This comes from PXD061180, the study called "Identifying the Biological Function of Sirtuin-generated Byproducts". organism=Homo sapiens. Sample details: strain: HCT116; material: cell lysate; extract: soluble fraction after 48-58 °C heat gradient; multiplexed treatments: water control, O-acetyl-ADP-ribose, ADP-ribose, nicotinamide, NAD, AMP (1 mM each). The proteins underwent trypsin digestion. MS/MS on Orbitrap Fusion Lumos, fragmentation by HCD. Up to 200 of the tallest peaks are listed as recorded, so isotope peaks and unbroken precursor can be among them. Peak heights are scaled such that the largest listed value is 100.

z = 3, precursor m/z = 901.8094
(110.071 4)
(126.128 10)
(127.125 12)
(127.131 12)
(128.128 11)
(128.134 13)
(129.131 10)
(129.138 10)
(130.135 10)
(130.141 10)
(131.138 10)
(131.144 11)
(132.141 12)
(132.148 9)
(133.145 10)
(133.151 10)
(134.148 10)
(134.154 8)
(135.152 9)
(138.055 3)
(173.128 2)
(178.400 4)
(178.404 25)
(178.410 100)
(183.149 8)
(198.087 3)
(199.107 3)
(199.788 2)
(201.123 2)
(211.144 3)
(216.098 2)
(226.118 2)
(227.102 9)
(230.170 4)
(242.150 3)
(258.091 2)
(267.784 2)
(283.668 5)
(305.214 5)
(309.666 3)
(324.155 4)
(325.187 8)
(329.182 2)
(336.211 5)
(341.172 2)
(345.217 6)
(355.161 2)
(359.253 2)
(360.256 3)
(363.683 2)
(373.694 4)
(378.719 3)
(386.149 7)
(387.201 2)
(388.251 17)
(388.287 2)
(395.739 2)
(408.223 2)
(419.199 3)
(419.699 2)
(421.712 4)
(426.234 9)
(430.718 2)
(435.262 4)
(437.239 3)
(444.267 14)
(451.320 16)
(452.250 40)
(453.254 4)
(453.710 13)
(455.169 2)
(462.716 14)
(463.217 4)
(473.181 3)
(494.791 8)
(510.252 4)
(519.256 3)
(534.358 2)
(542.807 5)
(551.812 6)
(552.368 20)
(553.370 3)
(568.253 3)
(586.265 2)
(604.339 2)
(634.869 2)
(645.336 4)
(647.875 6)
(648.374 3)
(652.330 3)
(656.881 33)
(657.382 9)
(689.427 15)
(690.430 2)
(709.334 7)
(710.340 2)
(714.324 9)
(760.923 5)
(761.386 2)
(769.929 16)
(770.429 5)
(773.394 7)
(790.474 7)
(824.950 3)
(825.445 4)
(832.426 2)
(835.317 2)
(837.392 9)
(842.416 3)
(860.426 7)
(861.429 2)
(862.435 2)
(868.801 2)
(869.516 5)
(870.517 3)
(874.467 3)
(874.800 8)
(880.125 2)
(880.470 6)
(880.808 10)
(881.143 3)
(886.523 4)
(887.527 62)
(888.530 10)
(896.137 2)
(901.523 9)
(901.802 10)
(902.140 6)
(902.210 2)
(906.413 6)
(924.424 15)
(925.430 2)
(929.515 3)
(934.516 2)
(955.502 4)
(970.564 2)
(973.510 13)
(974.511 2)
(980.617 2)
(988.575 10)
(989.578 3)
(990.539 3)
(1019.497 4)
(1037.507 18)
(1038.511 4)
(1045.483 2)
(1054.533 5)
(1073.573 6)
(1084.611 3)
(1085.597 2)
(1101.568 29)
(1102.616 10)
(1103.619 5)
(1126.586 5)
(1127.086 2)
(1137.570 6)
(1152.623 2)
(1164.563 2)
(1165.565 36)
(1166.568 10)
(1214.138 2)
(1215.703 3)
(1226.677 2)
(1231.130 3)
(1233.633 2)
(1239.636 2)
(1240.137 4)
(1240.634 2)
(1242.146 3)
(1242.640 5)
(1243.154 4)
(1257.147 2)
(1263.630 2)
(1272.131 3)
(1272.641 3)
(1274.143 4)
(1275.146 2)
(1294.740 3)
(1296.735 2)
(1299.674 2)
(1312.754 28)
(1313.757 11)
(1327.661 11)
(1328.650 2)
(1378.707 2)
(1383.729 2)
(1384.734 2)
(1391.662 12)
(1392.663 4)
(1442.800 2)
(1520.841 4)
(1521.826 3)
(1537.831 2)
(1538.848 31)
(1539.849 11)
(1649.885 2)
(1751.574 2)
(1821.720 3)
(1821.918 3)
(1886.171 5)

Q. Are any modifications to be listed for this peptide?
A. Yes, the peptide has a TMTpro tag on the N-terminus, oxidation on M1, carbamidomethylation on C3 and a TMTpro tag on K18.

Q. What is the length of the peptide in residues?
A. The peptide has 18 residues.

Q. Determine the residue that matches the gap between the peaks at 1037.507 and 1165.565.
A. The separation is 128.058, consistent with glutamine (Q) at residue mass 128.059.

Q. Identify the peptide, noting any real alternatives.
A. [+304.2071]-M[+15.9949]PC[+57.0215]QSLQPEPINTPTHTK[+304.2071]
Confidence: 99%

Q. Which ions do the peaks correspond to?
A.
* 887.527 = y5+
* 452.250 = b1+
* 1165.565 = b7+
* 656.881 = y9++
* 1538.848 = y11+
* 1101.568 = b7-CH4SO+
* 1312.754 = y9+
* 552.368 = y2+
* 1037.507 = b6+
* 769.929 = y11++
* 451.320 = y1+
* 924.424 = b5+
* 689.427 = y3+
* 444.267 = y5++
* 973.510 = b6-CH4SO+
* 128.134 = reporter
* 132.141 = reporter
* 1391.662 = b9+
* 127.131 = reporter
* 127.125 = reporter
* 1327.661 = b9-CH4SO+
* 1539.849 = y11+ 13C
* 1313.757 = y9+ 13C
* 131.144 = reporter
* 128.128 = reporter
* 1166.568 = b7+ 13C
* 988.575 = y6+
* 133.145 = reporter
* 130.135 = reporter
* 126.128 = reporter
* 888.530 = y5+ 13C
* 129.131 = reporter
* 131.138 = reporter
* 880.808 = precursor-CH4SO+++ 13C
* 129.138 = reporter
* 134.148 = reporter
* 1102.616 = y7+
* 133.151 = reporter
* 130.141 = reporter
* 657.382 = y9++ 13C
* 227.102 = internal PE
* 714.324 = internal PC[+57.0215]QSLQ
* 132.148 = reporter
* 837.392 = b4+
* 135.152 = reporter
* 426.234 = internal SLQP
* 325.187 = internal PIN
* 494.791 = y6++
* 183.149 = internal PI-CO
* 134.154 = reporter
* 773.394 = b4-CH4SO+
* 790.474 = y4+
* 709.334 = b3+
* 386.149 = internal PC[+57.0215]Q
* 860.426 = b5-CH4SO+
* 647.875 = y9-H2O++
* 906.413 = b5-H2O+
* 1137.570 = a7+
* 345.217 = y3++
* 551.812 = y7++
* 880.470 = precursor-CH4SO+++
* 869.516 = y5-H2O+
* 770.429 = y11++ 13C
* 1126.586 = y17++
* 760.923 = y11-H2O++
* 336.211 = y3-H2O++
* 542.807 = y7-H2O++
* 305.214 = tag ion
* 1103.619 = y7+ 13C
* 1019.497 = b6-H2O+
* 324.155 = internal PEP
* 645.336 = b3-CH4SO+
* 435.262 = y5-H2O++
* 825.445 = y12-NH3++
* 110.071 = imm(H)
* 1392.663 = b9+ 13C
* 453.254 = b1+ 13C
* 1520.841 = y11-H2O+
* 1038.511 = b6+ 13C
* 1294.740 = y9-H2O+
* 199.107 = internal TP
* 989.578 = y6+ 13C
* 473.181 = internal PC[+57.0215]QS
* 652.330 = internal PEPINT
* 870.517 = y5-H2O+ 13C
* 648.374 = y9-H2O++ 13C
* 1215.703 = y8+
* 242.150 = internal LQ
* 881.143 = precursor-CH4SO+++ 13C2
* 553.370 = y2+ 13C
* 211.144 = internal PI
* 437.239 = internal PEPI
* 824.950 = y12-H2O++
* 1084.611 = y7-H2O+
* 198.087 = internal QS-H2O
* 1085.597 = y7-NH3+
* 216.098 = internal QS
* 534.358 = y2-H2O+
* 586.265 = internal PC[+57.0215]QSL
* 974.511 = b6-CH4SO+ 13C
* 173.128 = internal SL-CO
* 970.564 = y6-H2O+
* 355.161 = internal QPE
* 329.182 = internal QSL
* 896.137 = precursor-NH3+++
* 690.430 = y3+ 13C
* 395.739 = y4++
* 861.429 = b5-CH4SO+ 13C
* 1649.885 = y12-NH3+
* 862.435 = b5-CH4SO+ 13C2
* 1127.086 = y17++ 13C
* 201.123 = internal SL
* 258.091 = internal PC[+57.0215]
* 925.430 = b5+ 13C
* 710.340 = b3+ 13C
* 226.118 = internal QP

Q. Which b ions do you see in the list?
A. b1, b3, b4, b5, b6, b7 and b9.

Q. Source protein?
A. Proliferation marker protein Ki-67 (MKI67, P46013), residues 1005 to 1022.